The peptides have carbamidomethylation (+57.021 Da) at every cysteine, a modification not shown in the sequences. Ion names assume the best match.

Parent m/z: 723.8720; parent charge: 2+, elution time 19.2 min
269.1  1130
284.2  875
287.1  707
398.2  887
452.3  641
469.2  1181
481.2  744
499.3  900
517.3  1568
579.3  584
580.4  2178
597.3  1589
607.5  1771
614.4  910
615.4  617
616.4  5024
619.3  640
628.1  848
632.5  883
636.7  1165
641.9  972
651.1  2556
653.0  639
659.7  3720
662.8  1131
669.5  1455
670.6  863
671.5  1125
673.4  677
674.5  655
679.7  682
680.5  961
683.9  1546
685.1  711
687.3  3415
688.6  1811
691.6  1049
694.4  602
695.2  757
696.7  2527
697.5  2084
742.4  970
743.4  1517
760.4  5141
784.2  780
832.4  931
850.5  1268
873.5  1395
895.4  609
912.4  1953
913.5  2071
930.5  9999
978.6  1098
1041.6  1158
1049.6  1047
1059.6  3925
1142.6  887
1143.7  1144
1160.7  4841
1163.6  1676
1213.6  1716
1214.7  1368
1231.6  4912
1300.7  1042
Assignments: 284.2 y2 +HK, 398.2 y3 +N, 469.2 y4 +A, 597.3 y5 +Q, 760.4 y6 +Y, 873.5 y7 +L, 930.5 y8 +G, 1059.6 y9 +E, 1160.7 y10 +T, 1231.6 y11 +A, 616.4 y11++, 680.5 y12++ +K, 287.1 b3 +SKA, 517.3 b5 +TE, 687.3 b7 +GL, 850.5 b8 +Y, 978.6 b9 +Q, 1049.6 b10 +A, 1163.6 b11 +N, 1300.7 b12 +H, 651.1 b12++, 452.3 y4-NH3, 579.3 y5-H2O, 742.4 y6-H2O, 743.4 y6-NH3, 913.5 y8-NH3, 1142.6 y10-H2O, 1213.6 y11-H2O, 607.5 y11-H2O++, 269.1 b3-H2O, 499.3 b5-H2O, 669.5 b7-H2O, 832.4 b8-H2O, 1214.7 y11-H2O 13C
Assignment: SKATEGLYQANHK
Conf.: high
Mass error: +2.2 ppm
Source protein: Metabotropic glycine receptor (Gpr158, Q8C419)
Location: 1046-1058
Taxon: Mus musculus
Precursor neutral mass: 1445.729 Da
Residues the ladder does not order: none

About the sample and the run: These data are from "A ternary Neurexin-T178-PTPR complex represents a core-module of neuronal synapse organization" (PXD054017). The study's record names Mus musculus and Rattus norvegicus. Recorded for this sample: material: brain membrane fraction; treatment: affinity purification with anti-GBRG2; method: Orbitrap Elite, CID top10. Digestion enzyme: trypsin. Fragment tolerance: 0.5 m/z.